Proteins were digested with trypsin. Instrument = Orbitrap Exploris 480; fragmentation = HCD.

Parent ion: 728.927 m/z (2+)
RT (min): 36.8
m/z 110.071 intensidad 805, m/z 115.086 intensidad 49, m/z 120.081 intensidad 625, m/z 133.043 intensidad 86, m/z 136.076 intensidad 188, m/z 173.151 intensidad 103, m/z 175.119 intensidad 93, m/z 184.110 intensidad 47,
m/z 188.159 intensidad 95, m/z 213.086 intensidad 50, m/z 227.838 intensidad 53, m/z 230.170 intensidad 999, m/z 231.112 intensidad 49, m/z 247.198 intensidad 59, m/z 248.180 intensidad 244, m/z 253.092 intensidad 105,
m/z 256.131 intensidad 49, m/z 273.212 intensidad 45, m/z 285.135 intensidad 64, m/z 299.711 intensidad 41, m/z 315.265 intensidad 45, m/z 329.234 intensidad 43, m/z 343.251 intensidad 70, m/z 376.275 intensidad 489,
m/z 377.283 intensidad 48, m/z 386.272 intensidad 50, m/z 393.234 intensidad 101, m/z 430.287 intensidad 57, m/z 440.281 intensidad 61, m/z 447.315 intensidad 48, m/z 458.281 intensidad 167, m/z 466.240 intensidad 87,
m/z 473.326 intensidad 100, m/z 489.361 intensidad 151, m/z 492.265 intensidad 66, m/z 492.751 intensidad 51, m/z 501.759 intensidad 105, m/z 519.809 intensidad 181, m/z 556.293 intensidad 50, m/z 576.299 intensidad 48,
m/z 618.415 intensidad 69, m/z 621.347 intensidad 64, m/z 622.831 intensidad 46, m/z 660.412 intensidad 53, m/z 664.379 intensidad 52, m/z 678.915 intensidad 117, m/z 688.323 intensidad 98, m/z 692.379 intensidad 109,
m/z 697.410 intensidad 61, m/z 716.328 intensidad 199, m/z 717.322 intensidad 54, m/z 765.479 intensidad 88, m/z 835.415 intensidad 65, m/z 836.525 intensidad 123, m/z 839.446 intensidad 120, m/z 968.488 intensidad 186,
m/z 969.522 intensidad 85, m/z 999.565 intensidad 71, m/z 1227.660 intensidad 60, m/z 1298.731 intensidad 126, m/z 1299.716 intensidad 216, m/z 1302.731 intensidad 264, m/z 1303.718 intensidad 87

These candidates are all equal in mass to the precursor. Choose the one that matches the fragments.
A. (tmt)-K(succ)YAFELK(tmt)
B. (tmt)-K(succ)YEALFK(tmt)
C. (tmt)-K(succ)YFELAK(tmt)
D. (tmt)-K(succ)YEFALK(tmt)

A, namely (tmt)-K(succ)YAFELK(tmt).

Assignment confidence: 90%
What each peak is: y1 = 376.275 | y2 = 489.361 | y4 = 765.479 | y6 = 999.565 | b1 = 458.281 | b2 = 621.347 | b3 = 692.379 | b4 = 839.446 | b5 = 968.488 | a1 = 430.287 | a3 = 664.379 | imm(F) = 120.081 | imm(Y) = 136.076 | tag ion = 230.170